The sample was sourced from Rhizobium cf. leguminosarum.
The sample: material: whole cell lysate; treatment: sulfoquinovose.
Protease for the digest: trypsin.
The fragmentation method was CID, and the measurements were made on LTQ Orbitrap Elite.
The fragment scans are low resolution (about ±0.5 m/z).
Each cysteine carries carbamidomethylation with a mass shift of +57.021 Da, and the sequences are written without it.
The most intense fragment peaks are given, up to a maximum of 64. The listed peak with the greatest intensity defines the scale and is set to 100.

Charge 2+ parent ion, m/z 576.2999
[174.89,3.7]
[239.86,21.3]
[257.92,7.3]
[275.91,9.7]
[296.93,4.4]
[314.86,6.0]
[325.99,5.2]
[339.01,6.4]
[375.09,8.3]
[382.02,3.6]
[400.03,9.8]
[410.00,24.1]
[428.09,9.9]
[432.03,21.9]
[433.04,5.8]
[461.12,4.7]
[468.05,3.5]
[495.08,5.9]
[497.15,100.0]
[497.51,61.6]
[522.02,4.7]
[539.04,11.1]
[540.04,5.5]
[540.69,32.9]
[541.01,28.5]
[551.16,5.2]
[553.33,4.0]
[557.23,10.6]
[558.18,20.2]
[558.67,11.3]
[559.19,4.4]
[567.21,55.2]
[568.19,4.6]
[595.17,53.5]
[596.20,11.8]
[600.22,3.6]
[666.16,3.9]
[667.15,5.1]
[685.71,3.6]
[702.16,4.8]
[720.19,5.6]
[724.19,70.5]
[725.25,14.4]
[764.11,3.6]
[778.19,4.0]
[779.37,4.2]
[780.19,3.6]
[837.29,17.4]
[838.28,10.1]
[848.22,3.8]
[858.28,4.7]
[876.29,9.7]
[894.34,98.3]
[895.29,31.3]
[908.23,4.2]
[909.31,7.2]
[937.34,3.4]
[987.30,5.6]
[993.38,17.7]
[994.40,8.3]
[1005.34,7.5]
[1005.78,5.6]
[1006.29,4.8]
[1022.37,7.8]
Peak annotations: b3-18 at 239.86 | y2 at 275.91 | b4-18 at 296.93 | y3 at 375.09 | b5-18 or y7-18^2 at 410.00 | b5 at 428.09 | y4 at 432.03 | y4 13C at 433.04 | y9^2 at 497.15 | y10^2 at 540.69 | b6 at 557.23 | precursor-18^2 at 567.21 | y5 at 595.17 | y5 13C at 596.20 | b7-18 at 702.16 | b7 at 720.19 | y6 at 724.19 | y6 13C at 725.25 | y7 at 837.29 | y7 13C at 838.28 | b9-18 at 858.28 | b9 at 876.29 | y8 at 894.34 | y8 13C at 895.29 | b10-18 at 987.30 | y9 at 993.38 | y9 13C at 994.40 | b10 at 1005.34
Call: ASVGLEYGVEK (very high, 99%)
Modifications: none
Elemental formula: C51H82N12O18
Theoretical neutral mass: 1150.5870 Da
Precursor mass error: -1.5 ppm
Cleavages seen: 10 of 10
Neutral mass: 1150.585 Da